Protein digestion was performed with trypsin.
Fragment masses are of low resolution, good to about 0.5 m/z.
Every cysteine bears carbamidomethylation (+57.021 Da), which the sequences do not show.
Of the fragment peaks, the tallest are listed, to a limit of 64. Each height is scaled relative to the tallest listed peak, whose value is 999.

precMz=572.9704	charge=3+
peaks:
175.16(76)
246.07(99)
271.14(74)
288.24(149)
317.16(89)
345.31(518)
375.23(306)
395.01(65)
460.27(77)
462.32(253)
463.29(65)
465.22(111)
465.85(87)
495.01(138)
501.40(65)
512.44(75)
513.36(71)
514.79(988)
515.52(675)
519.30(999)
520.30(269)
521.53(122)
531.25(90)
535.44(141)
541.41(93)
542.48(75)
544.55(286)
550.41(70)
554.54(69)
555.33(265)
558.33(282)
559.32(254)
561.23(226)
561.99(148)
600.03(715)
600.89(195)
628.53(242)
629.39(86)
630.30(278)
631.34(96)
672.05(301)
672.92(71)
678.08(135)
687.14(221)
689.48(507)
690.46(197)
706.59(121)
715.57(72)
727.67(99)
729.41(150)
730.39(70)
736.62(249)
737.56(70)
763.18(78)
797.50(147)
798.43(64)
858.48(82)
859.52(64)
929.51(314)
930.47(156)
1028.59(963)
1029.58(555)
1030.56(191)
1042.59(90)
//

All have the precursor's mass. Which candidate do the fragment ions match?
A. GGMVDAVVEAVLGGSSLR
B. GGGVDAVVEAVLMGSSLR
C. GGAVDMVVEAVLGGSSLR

Result: A, GGMVDAVVEAVLGGSSLR. Matching b and y ions: 22 for A, 8 for B and 17 for C.

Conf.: 0.99
Annotated peaks:
ion	m/z
y1	175.16
b3	246.07
y2-NH3	271.14
y2	288.24
b4 or y7 2+	345.31
y3	375.23
y8 2+	395.01
b5	460.27
y4	462.32
y4 13C	463.29
b10 2+	465.22
y10 2+	495.01
y5-H2O	501.40
b11 2+	514.79
y5	519.30
y5 13C	520.30
b6	531.25
y11-H2O 2+	535.44
y11 2+	544.55
y6-H2O	558.33
b13 2+	600.03
b14 2+	628.53
b7	630.30
b7 13C	631.34
b15 2+	672.05
y14-H2O 2+	678.08
y14 2+	687.14
y7	689.48
y7 13C	690.46
b16-H2O 2+	706.59
b16 2+	715.57
b8	729.41
b8 13C	730.39
y15 2+	736.62
b17-H2O 2+	763.18
b9	858.48
b10	929.51
b10 13C	930.47
b11	1028.59
b11 13C	1029.58